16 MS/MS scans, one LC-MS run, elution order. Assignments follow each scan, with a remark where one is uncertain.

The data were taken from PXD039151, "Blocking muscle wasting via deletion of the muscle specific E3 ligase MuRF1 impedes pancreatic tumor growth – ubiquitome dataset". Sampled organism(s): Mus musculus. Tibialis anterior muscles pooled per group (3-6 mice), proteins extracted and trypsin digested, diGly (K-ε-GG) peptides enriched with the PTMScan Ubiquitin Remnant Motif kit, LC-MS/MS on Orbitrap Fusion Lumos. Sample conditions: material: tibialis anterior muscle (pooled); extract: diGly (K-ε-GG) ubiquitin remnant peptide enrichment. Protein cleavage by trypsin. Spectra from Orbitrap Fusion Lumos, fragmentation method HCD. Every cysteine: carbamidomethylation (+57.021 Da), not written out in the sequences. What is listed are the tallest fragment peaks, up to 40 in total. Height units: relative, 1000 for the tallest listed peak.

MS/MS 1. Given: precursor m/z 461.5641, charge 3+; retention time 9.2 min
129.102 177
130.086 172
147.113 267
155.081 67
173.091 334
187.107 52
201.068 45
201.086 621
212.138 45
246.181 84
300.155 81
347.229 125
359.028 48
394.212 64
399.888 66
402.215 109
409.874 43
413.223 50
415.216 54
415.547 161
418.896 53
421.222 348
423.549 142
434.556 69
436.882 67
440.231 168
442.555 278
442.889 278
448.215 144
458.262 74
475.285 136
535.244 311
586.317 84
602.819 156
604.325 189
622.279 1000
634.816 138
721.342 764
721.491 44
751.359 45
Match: M[Oxidation]KK[GG]NM[Oxidation]EQTVK (50%) or M[Oxidation]K[GG]KNM[Oxidation]EQTVK (50%)
The fragments leave the site open.
Annotated peaks (first sequence):
* 129.10 = y1-H2O
* 130.09 = y1-NH3
* 147.11 = y1
* 212.14 = b2-CH4SO
* 246.18 = y2
* 347.23 = y3
* 440.23 = prec-CH4SO 3+
* 458.26 = y4-NH3
* 475.29 = y4
* 586.32 = y5-H2O
* 604.33 = y5
* 751.36 = y6
Probably mixed in: AEVSSGSER, charge 2, m/z 461.22; its peaks: b2 201.09, b3 300.16, y4 448.22, y5 535.24, y6 622.28, y7 721.34

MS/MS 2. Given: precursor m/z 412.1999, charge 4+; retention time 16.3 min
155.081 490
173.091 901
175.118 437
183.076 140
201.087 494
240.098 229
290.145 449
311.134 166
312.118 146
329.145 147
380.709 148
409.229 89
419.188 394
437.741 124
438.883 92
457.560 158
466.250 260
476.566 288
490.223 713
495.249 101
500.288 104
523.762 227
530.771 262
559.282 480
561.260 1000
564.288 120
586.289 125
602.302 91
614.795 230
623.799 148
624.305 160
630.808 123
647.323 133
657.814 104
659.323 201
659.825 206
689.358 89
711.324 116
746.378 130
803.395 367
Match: AEQAEADK[GG]KAAEDR (65%) or AEQAEADKK[GG]AAEDR (35%)
The fragments leave the site open.
Annotated peaks (first sequence):
* 173.09 = a2
* 175.12 = y1
* 183.08 = b2-H2O
* 201.09 = b2
* 290.15 = y2
* 311.13 = b3-H2O
* 312.12 = b3-NH3
* 329.15 = b3
* 419.19 = y3
* 466.25 = y7 2+
* 490.22 = y4
* 523.76 = y8 2+
* 559.28 = y9 2+
* 561.26 = y5
* 614.80 = y10-H2O 2+
* 623.80 = y10 2+
* 624.31 = y10 2+ isotope
* 659.32 = y11 2+
* 659.83 = y11 2+ isotope
* 689.36 = y6

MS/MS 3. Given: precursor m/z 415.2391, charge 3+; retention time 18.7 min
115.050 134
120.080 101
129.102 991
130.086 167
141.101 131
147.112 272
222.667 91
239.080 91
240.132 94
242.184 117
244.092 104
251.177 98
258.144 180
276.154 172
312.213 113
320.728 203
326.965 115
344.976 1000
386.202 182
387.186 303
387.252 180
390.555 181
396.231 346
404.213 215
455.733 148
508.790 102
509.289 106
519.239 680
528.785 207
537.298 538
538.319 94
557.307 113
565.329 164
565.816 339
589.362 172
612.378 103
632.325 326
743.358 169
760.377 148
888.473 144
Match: IK[GG]KQIDQEK (65%) or IKK[GG]QIDQEK (35%)
The fragments leave the site open.
Annotated peaks (first sequence):
* 129.10 = y1-H2O
* 130.09 = y1-NH3
* 147.11 = y1
* 258.14 = y2-H2O
* 276.15 = y2
* 386.20 = y3-H2O
* 387.19 = y3-NH3
* 404.21 = y3
* 519.24 = y4
* 565.82 = y8 2+
* 612.38 = b4
* 632.33 = y5
* 743.36 = y6-NH3
* 760.38 = y6
* 888.47 = y7

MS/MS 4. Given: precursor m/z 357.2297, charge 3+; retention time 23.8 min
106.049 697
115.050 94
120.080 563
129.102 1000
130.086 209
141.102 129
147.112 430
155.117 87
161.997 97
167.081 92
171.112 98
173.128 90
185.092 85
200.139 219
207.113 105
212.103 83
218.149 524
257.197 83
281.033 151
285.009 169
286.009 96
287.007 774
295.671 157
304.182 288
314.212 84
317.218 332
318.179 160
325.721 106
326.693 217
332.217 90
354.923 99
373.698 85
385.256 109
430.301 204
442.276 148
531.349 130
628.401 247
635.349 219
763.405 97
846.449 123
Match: AKK[GG]PTLVAK (55%) or AK[GG]KPTLVAK (40%)
The fragments leave the site open.
Annotated peaks (first sequence):
* 129.10 = y1-H2O
* 130.09 = y1-NH3
* 147.11 = y1
* 200.14 = b2
* 218.15 = y2
* 317.22 = y3
* 430.30 = y4
* 442.28 = b3
* 531.35 = y5
* 628.40 = y6

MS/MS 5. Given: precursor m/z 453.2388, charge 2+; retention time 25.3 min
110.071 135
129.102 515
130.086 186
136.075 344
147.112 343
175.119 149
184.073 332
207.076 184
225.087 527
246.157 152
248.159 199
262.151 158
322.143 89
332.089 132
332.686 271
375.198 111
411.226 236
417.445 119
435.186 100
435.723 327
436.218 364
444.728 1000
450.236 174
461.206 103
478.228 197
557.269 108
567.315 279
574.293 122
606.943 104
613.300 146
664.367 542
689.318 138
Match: unidentified

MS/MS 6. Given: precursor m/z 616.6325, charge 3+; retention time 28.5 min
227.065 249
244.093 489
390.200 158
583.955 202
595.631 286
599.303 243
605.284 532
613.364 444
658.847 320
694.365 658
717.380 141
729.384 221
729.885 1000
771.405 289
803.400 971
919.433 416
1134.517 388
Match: unknown

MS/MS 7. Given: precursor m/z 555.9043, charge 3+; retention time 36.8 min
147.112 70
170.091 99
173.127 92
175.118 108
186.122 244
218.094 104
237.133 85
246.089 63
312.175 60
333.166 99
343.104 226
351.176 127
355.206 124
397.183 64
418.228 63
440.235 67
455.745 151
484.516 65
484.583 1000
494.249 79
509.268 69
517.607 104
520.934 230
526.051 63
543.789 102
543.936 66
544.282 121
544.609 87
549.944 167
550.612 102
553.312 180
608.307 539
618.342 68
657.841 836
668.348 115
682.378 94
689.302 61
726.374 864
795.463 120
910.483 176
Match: none found

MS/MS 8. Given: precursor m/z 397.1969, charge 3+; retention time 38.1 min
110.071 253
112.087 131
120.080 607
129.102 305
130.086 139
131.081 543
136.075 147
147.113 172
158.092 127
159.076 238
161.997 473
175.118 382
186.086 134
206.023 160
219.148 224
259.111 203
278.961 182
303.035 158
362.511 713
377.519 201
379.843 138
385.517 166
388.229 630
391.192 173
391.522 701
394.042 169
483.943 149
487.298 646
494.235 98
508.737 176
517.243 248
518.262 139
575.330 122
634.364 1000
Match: no confident match

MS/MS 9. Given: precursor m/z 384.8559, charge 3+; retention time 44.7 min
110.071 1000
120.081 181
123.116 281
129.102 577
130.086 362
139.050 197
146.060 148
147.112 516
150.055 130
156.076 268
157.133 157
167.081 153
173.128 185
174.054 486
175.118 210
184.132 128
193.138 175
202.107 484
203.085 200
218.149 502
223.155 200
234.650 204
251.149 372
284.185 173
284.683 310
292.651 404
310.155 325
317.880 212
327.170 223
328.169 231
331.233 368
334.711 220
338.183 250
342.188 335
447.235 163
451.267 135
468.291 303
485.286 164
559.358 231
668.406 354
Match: no peptide assigned

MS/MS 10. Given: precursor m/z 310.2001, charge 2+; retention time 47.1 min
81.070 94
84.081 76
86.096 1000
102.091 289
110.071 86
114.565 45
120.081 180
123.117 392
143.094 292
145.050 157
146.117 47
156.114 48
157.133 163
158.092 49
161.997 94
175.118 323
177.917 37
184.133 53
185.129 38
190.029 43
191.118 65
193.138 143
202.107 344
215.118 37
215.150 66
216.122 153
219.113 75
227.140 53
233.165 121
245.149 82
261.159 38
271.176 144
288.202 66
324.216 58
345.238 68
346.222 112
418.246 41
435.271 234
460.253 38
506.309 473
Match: not identified

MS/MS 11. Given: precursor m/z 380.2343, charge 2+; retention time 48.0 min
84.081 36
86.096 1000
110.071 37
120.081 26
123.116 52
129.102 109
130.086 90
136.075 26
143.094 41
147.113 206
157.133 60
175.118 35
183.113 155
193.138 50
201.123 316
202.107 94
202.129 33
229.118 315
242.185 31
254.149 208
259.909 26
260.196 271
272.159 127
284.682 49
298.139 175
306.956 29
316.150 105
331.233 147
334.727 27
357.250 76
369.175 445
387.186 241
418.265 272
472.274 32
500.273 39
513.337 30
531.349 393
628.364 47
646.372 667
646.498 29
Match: IDLSAIK (95%)
Annotated peaks:
* 84.08 = immonium K-NH3
* 86.10 = immonium L/I
* 129.10 = y1-H2O
* 130.09 = y1-NH3
* 147.11 = y1
* 201.12 = a2
* 229.12 = b2
* 242.19 = y2-H2O
* 254.15 = int LSA-H2O
* 260.20 = y2
* 272.16 = int LSA
* 298.14 = int DLS-H2O
* 316.15 = int DLS
* 331.23 = y3
* 387.19 = int DLSA
* 418.27 = y4
* 472.27 = a5
* 500.27 = b5
* 513.34 = y5-H2O
* 531.35 = y5
* 628.36 = y6-H2O
* 646.37 = y6

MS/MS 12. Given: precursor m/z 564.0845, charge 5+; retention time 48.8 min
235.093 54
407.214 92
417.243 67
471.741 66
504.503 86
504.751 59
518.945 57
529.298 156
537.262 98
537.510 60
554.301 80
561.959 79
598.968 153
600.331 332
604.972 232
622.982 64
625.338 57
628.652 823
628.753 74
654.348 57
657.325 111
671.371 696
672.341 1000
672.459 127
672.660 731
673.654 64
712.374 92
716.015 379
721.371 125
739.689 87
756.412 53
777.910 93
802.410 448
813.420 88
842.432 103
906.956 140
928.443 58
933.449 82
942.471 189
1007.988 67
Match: KAITDAAMMAEELKKEQDTSAHLER (99%)
Annotated peaks:
* 407.21 = y7 2+
* 417.24 = y3
* 518.95 = y13 3+
* 529.30 = b5
* 554.30 = y4
* 561.96 = y14 3+
* 600.33 = b6
* 604.97 = y15 3+
* 625.34 = y5
* 628.65 = y16 3+
* 654.35 = b7-NH3
* 657.33 = y11 2+
* 671.37 = b7
* 672.34 = y17 3+
* 712.37 = y6
* 716.02 = y18 3+
* 721.37 = y12 2+
* 739.69 = y19 3+
* 777.91 = y13 2+
* 802.41 = b8
* 813.42 = y7
* 842.43 = y14 2+
* 906.96 = y15 2+
* 928.44 = y8
* 933.45 = b9
* 942.47 = y16 2+
* 1007.99 = y17 2+

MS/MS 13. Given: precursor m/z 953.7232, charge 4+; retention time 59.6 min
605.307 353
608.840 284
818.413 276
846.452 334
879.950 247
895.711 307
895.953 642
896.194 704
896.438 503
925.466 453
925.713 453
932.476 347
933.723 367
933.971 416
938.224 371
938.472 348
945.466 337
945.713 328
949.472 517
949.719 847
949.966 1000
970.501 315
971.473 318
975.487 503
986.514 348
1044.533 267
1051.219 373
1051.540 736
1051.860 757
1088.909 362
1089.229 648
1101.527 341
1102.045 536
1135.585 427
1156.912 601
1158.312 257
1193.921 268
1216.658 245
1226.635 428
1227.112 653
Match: NTQGM[Oxidation]LK[GG]DTQLHLDDALRGQDDLKEQLAMVER (90%)
Annotated peaks:
* 605.31 = y5
* 608.84 = y10 2+
* 846.45 = y7
* 949.47 = prec-NH3 4+
* 949.72 = prec-NH3 4+ isotope
* 949.97 = prec-NH3 4+ 2nd isotope
* 970.50 = y25 3+
* 975.49 = y8
* 986.51 = y17 2+
* 1051.22 = y26 3+
* 1088.91 = y27 3+
* 1101.53 = y19 2+
* 1156.91 = y29 3+
* 1216.66 = y10
* 1226.64 = y21 2+

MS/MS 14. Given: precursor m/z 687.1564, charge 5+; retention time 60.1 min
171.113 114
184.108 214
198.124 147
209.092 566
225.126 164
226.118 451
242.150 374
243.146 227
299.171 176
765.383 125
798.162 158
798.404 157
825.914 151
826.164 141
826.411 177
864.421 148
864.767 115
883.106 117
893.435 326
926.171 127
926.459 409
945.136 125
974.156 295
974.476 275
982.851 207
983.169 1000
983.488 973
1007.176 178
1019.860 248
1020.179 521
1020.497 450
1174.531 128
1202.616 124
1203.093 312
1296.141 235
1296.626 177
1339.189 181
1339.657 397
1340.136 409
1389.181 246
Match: unidentified

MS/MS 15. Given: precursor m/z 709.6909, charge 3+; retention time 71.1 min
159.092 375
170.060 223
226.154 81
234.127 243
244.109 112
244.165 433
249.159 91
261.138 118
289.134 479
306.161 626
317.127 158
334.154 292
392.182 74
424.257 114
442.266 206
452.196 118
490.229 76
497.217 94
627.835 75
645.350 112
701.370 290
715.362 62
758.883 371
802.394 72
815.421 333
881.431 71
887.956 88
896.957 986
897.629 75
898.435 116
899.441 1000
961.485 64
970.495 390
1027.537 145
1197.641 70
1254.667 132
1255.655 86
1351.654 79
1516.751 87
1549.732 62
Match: no reliable match
Some peaks fit a peptide that may have been co-isolated: WFYIDFGGLKPSGSEPTPK, charge 3, m/z 709.36; its peaks: y2 244.17, b2 334.15, y4 442.27, b3 497.22, y7 715.36, y8 802.39, y9 899.44, y10 1027.54, y12 1197.64, y13 1254.67

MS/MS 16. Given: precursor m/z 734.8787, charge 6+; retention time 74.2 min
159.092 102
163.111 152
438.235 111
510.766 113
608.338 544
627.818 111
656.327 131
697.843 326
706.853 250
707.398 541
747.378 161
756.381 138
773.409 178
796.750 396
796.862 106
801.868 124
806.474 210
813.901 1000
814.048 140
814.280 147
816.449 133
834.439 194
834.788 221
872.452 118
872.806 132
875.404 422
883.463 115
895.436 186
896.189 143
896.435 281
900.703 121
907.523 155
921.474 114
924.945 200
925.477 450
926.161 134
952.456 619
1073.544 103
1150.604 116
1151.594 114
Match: VEAHFSLVHYAGTVDYNIAGWLDKNKDPLNETVVGLYQK (90%)
Annotated peaks:
* 159.09 = immonium W
* 438.24 = y3
* 510.77 = b9 2+
* 608.34 = y5
* 627.82 = b11 2+
* 656.33 = b12 2+
* 697.84 = b13-H2O 2+
* 706.85 = b13 2+
* 707.40 = y6
* 747.38 = b14-H2O 2+
* 756.38 = b14 2+
* 796.75 = y21 3+
* 806.47 = y7
* 813.90 = b15 2+
* 834.44 = y22 3+
* 872.45 = y23 3+
* 883.46 = b8
* 895.44 = b16 2+
* 896.44 = b24 3+
* 907.52 = y8
* 952.46 = b17 2+
* 1150.60 = y10